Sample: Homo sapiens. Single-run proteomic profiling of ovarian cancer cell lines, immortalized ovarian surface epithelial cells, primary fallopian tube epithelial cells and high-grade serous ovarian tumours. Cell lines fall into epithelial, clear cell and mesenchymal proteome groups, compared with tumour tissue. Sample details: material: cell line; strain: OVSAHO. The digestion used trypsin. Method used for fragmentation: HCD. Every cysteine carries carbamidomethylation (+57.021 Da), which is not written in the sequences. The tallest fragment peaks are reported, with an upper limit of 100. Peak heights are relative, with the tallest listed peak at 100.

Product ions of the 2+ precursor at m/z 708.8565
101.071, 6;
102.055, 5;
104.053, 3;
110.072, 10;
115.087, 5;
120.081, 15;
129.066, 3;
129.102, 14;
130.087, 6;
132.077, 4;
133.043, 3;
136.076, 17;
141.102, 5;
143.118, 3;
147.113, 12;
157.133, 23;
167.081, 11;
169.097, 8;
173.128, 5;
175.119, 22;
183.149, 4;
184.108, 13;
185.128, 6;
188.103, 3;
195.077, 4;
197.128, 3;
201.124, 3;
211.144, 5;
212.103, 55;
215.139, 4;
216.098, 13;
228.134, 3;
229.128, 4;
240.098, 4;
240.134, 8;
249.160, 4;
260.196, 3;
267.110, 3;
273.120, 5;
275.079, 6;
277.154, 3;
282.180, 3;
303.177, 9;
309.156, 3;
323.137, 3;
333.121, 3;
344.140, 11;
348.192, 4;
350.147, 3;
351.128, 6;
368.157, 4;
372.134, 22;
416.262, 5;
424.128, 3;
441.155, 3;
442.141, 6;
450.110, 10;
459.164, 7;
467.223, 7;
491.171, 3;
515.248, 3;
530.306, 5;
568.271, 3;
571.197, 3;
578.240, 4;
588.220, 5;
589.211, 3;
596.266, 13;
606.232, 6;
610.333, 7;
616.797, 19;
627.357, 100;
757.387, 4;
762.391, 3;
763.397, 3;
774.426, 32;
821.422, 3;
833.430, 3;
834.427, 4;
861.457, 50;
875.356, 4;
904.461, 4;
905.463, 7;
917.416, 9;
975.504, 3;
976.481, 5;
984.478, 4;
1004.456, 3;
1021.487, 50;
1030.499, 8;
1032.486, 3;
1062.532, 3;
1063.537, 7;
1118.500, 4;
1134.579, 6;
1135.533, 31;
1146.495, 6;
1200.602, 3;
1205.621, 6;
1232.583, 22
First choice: ALPNCSFPNLQR 99%
Mods: only the fixed ones
Chemical formula: C61H97N19O18S
Calculated mass: 1415.6980 Da
Precursor error: +0.3 ppm
Matched intensity: 59%
Bond coverage: 10 of 11
Protein match: Tetratricopeptide repeat protein 39C (TTC39C, Q8N584)
Residues: 459-470
Organism: Homo sapiens
Stretches of unproven order: A1-L2
Ion assignments:
627.357: y5
212.103: internal PN
1021.487: y8
861.457: y7
774.426: y6
1135.533: y9
157.133: a2
1232.583: y10
372.134: internal PNC
175.119: y1
616.797: y10²⁺
120.081: Imm-F
184.108: internal PN-CO
303.177: y2
459.164: internal PNCS
610.333: y5-NH3
275.079: internal NC
606.232: internal PNCSF
185.128: b2
101.071: Imm-Q
416.262: y3
530.306: y4
211.144: internal LP
183.149: internal LP-CO
1118.500: y9-NH3
133.043: Imm-C(cam)
282.180: b3
228.134: internal NL
1004.456: y8-NH3
568.271: y9²⁺